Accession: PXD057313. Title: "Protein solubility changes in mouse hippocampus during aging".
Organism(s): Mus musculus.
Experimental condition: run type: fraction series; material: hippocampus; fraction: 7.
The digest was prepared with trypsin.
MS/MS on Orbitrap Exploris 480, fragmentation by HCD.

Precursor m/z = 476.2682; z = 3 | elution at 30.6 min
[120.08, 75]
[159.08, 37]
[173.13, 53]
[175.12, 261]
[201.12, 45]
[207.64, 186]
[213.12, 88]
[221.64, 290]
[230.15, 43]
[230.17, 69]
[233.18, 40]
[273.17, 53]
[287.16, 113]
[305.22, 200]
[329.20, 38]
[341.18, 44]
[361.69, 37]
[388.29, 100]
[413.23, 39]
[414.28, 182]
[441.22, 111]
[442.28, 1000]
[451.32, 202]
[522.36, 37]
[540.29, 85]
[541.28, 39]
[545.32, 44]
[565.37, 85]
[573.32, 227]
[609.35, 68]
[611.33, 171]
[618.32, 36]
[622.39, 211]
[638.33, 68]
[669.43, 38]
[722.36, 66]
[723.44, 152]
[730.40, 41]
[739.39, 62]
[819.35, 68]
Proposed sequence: (+304.21)-HMMTGNK(+304.21)
Confidence in the match: very strong, 99%
Chemical formula: C48[13C]14H105N13[15N]4O16S2
Calculated monoisotopic mass: 1425.7718 Da
Share of listed intensity explained: 57%
Cleavages seen: 6 of 6
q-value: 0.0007
Protein match: Choline O-acetyltransferase (Chat, Q03059)
Protein positions: 353-359
Species: Mus musculus
Observed mass: 1425.783 Da
Ions assigned:
159.08  internal-TG
221.64  b1 2+
287.16  b2 2+
305.22  intact tag
414.28  a1
442.28  b1
451.32  y1
545.32  a2
565.37  y2
573.32  b2
622.39  y3
723.44  y4